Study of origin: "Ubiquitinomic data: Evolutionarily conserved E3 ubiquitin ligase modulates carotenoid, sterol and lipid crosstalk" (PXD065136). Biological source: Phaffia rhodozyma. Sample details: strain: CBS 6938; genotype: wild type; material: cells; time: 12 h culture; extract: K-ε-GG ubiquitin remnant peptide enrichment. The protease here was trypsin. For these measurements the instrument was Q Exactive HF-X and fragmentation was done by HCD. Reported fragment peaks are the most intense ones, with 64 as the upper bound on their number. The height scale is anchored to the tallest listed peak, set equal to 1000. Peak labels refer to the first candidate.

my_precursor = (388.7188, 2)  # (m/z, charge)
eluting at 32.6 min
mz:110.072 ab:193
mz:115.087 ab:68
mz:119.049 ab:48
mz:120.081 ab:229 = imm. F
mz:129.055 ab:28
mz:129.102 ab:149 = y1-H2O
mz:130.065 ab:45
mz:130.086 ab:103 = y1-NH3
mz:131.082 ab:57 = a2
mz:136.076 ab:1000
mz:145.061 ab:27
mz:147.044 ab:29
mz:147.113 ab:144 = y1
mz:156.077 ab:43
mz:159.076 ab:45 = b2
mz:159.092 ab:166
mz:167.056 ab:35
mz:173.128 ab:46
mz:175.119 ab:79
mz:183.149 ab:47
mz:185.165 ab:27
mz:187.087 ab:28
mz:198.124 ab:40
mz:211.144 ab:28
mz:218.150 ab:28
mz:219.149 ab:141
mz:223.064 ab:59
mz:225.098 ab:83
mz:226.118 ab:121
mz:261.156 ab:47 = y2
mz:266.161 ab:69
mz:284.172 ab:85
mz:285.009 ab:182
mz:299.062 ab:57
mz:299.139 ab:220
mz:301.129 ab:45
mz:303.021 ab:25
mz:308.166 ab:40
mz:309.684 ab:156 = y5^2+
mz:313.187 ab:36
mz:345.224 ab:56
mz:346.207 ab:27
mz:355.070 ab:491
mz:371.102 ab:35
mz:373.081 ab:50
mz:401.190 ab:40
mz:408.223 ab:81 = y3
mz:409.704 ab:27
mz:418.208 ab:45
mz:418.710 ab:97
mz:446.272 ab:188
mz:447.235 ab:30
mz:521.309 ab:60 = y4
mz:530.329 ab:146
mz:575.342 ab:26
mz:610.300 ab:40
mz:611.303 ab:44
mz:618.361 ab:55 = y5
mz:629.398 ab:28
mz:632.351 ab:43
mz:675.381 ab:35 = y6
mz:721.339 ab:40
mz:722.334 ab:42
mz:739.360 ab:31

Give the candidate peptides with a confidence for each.
TGPLFNK
P(correct): 99%

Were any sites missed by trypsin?
Zero.

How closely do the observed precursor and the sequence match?
A theoretical m/z of 388.7187 puts the error at +0.3 ppm.

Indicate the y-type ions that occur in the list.
y1, y2, y3, y4, y5 and y6.

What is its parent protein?
tRNA ligase, phosphodiesterase, fungi (A0A0F7SFJ2), residues 572 to 578.